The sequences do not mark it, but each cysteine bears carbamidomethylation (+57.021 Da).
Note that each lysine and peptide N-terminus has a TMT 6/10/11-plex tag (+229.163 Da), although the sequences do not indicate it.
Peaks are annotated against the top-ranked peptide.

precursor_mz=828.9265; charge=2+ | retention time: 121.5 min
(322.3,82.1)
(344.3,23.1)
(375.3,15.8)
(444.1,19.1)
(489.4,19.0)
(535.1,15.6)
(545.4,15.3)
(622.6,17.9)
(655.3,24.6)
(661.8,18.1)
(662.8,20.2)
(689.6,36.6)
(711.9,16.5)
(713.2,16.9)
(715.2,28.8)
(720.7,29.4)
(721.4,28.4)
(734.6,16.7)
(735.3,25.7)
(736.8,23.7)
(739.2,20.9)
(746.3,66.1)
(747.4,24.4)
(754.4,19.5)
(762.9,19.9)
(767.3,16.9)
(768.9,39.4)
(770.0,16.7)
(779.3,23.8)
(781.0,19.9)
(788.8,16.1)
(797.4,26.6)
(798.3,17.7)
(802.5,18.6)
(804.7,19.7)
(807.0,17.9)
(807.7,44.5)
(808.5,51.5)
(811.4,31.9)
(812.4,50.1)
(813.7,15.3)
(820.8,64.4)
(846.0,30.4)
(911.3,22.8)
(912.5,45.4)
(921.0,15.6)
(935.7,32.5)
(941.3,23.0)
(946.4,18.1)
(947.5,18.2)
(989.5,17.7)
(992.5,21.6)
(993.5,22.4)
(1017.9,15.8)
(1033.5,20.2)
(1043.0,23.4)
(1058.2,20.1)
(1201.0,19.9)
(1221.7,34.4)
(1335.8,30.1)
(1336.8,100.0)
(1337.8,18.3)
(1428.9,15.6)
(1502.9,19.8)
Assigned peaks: 322.3 (y2); 812.4 (y6); 344.3 (b1); 746.3 (b5); 992.5 (b7); 1335.8 (b10); 747.4 (b5 M+1)
Proposed sequence: NISSDVFIDDFR - fairly confident
Calculated mass: 1655.8358 Da; Bond coverage: 5 of 11; Protein: Dynein intermediate chain 2 (PAPYR_2224, A0ABQ8UPV8); Protein's organism: Paratrimastix pyriformis; Measured neutral mass: 1655.838 Da; Cleavage: one end was not made by the enzyme; Stretches of unproven order: I2-D5, I8-D10, F11-R12

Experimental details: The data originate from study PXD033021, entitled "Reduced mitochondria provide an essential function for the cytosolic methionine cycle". Organism of origin: Paratrimastix pyriformis. Conditions of this sample: material: cells; tmt channels: differential centrifugation subcellular fractions (LOPIT). Proteins were cut into peptides with trypsin. Run on Orbitrap Fusion, fragmented with CID. Fragment masses are of low resolution, good to about 0.5 m/z.